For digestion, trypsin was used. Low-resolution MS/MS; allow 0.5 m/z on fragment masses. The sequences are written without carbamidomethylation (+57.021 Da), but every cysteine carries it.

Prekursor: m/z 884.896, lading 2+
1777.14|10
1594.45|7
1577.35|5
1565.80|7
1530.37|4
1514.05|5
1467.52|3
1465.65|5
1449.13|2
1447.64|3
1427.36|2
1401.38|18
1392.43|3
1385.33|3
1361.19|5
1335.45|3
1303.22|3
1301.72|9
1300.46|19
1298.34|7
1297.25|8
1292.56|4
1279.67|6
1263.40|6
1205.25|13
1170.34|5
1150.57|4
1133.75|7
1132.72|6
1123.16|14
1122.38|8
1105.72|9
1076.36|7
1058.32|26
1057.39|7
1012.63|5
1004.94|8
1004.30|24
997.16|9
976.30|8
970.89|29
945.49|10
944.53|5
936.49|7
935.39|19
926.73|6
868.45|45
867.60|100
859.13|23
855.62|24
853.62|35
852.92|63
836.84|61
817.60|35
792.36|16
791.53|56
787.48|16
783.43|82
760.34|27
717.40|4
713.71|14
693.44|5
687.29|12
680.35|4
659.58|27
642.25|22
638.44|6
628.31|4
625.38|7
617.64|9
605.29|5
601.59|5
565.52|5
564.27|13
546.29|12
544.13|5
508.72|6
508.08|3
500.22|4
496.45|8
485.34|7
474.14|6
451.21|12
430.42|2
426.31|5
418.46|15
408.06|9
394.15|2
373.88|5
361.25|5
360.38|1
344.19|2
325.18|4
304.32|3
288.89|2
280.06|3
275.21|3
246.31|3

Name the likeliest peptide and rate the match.
SVGVEM(ox)NTQNELM(ox)ER
Reliability: 99%
Other contenders: none in contention

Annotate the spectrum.
1058.32 is b10-H2O, 935.39 is y7, 1300.46 is b12-H2O, 713.71 is y11 2+, 564.27 is y4, 451.21 is y3, 546.29 is y4-H2O, 945.49 is b9-NH3, 1301.72 is b12-NH3, 1076.36 is b10, 936.49 is y7 M+1, 1565.80 is y13-NH3, 1279.67 is y10-H2O, 1465.65 is b13, 944.53 is b9-H2O, 693.44 is y5, 325.18 is b4-H2O, 1150.57 is y9, 1447.64 is b13-H2O, 304.32 is y2

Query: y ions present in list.
y2, y3, y4, y5, y7, y9 and y11.

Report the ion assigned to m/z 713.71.
For m/z 713.71, the assignment is y11 2+: the last 11 residues (EMNTQNELMER), charge 2+.